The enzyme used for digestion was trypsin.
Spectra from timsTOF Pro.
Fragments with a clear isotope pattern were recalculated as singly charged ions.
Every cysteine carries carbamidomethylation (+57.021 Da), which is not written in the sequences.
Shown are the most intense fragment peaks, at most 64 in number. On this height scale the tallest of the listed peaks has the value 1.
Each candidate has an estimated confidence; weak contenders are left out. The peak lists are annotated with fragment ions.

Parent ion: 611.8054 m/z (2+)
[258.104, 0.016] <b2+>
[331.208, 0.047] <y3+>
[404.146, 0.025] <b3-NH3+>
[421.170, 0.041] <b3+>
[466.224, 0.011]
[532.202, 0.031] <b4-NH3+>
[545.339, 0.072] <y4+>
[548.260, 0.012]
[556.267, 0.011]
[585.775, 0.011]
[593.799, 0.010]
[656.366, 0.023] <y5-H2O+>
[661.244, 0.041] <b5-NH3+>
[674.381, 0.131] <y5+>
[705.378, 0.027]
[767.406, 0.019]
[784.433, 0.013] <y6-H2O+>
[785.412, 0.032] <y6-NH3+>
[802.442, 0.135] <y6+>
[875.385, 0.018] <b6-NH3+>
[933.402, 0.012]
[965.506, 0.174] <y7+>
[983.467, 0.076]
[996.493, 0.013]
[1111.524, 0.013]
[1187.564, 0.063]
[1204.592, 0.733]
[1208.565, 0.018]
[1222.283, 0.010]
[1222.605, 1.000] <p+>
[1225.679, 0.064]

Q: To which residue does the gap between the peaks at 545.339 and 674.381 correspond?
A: The two peaks differ by 129.042; this matches glutamate (E), residue mass 129.043.

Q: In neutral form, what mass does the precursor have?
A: M = (m/z − 1.00728) × 2 = 1221.596 Da.

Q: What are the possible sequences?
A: QEYQEK(+86.04)GVR
Assignment confidence: 90%

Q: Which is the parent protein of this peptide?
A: Actin-related protein 2 (Actr2, P61161), residues 376 to 384.

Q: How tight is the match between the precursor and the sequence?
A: The error is -2.2 ppm, given a calculated m/z of 611.8068.

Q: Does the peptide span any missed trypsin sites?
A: No.

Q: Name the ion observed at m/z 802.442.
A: m/z 802.442 = y6+; the last 6 residues (QEKGVR), charge 1+.